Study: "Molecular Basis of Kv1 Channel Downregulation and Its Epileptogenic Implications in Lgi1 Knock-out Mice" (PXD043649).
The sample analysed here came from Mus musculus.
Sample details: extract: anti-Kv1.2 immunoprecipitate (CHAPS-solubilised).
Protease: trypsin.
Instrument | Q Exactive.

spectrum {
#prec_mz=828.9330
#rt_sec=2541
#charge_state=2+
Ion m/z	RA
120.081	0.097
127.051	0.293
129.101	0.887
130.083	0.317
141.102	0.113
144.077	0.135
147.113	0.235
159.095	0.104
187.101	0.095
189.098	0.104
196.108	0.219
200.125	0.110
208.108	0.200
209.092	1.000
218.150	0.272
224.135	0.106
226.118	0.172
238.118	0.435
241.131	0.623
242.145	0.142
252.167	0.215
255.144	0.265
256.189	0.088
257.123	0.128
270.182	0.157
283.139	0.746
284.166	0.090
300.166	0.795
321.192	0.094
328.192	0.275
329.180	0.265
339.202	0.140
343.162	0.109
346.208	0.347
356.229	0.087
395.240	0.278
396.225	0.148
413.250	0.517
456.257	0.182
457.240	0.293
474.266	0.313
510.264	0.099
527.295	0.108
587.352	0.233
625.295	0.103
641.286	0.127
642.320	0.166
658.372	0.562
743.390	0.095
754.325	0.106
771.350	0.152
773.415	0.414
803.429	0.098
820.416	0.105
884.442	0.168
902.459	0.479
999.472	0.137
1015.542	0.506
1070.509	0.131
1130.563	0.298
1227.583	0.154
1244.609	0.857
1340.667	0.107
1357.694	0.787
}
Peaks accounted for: 147.113 -> y1 +K, 218.150 -> y2 +A, 346.208 -> y3 +Q, 474.266 -> y4 +Q, 587.352 -> y5 +L, 773.415 -> y7 +DA, 902.459 -> y8 +E, 1015.542 -> y9 +L, 1130.563 -> y10 +D, 1244.609 -> y11 +N, 1357.694 -> y12 +L, 300.166 -> b2 +(cam)-NK, 413.250 -> b3 +L, 527.295 -> b4 +N, 642.320 -> b5 +D, 884.442 -> b7 +LE, 999.472 -> b8 +D, 1070.509 -> b9 +A, 129.101 -> y1-H2O, 329.180 -> y3-NH3, 456.257 -> y4-H2O, 457.240 -> y4-NH3, 1227.583 -> y11-NH3, 1340.667 -> y12-NH3, 283.139 -> b2-NH3, 395.240 -> b3-H2O, 396.225 -> b3-NH3, 510.264 -> b4-NH3, 625.295 -> b5-NH3, 144.077 -> a1, 820.416 -> prec-NH3(2+), 257.123 -> internal QQ, 343.162 -> internal LND, 356.229 -> internal KLN
Top hit: (cam)-NKLNDLEDALQQAK (prob. 70%) or other (prob. 30%)
Neutral mass: 1655.851 Da